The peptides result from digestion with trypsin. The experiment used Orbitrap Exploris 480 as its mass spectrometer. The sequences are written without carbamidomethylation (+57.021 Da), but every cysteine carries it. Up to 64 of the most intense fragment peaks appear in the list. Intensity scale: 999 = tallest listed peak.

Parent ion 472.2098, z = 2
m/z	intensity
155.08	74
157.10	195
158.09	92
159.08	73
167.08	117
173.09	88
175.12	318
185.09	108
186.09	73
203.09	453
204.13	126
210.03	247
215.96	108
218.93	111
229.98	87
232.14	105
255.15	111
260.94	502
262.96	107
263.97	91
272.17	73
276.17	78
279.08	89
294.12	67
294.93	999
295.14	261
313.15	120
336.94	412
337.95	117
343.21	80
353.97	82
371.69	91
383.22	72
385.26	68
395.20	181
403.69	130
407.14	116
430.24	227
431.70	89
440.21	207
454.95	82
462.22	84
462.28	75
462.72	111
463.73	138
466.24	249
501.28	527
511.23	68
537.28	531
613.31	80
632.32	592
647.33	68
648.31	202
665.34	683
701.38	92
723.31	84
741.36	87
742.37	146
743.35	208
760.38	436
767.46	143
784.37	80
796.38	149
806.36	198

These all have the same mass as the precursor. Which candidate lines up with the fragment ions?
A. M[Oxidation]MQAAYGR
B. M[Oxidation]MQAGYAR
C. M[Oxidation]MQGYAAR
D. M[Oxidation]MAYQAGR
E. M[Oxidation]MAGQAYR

Option A: M[Oxidation]MQAAYGR. Matches (b and y ions) = 9 for A, 7 for B, 6 for C, 5 for D and 6 for E.

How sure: 95%
Close rivals: MM[Oxidation]QAAYGR (5%)
Fragment ions (best match): {"y1-17": 158.09, "y1": 175.12, "y2": 232.14, "b2": 279.08, "y3": 395.20, "b3": 407.14, "parent-64^2": 440.21, "y4": 466.24, "y5": 537.28, "y6-17": 648.31, "y6": 665.34, "y7": 796.38}